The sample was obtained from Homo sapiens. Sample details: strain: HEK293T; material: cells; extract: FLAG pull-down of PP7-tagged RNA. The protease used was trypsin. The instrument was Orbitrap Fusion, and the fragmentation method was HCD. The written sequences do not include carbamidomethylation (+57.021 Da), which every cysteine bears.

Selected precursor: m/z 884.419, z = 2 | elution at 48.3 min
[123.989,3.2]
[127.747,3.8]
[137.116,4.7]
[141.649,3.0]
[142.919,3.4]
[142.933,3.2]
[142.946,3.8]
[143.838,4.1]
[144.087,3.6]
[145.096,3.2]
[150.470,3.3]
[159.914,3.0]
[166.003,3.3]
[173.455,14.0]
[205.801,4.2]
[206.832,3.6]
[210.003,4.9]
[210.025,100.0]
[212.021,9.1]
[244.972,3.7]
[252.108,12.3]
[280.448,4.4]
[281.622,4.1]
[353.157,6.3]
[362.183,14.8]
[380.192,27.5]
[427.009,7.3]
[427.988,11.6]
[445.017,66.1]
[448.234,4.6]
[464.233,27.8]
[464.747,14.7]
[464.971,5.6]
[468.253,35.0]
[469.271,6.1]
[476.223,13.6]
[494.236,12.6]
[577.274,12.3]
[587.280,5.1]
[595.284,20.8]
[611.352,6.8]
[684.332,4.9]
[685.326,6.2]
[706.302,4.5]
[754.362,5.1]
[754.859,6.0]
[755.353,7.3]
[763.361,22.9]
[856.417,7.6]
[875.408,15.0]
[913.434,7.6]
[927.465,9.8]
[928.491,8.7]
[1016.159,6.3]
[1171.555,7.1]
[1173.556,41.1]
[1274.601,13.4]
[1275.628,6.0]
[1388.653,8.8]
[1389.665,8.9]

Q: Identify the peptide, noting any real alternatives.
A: ELHNTPYGTASEPSEK(+8)
Match confidence: firm

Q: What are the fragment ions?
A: 1173.556 [y(11)], 468.253 [y(4)], 380.192 [b(3)], 763.361 [y(14) 2+], 595.284 [b(5)], 875.408 [p-H2O 2+], 362.183 [b(3)-H2O], 476.223 [b(4)-H2O], 1274.601 [y(12)], 494.236 [b(4)], 252.108 [internal HN], 577.274 [b(5)-H2O], 1389.665 [y(13) isotope], 1388.653 [y(13)], 856.417 [y(8)], 913.434 [y(9)], 755.353 [y(7)], 1171.555 [b(11)], 353.157 [internal HNT], 754.859 [y(14)-H2O 2+ isotope], 754.362 [y(14)-H2O 2+], 587.280 [y(11) 2+], 684.332 [y(6)], 137.116 [y(1)-H2O]

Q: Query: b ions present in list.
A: b3, b4, b5 and b11.

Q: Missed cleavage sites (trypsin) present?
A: There are none.

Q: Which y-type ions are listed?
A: y4, y6, y7, y8, y9, y11, y12, y13 and y14.

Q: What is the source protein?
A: BTB/POZ domain-containing protein KCTD5 (KCTD5, Q9NXV2), residues 208 to 223.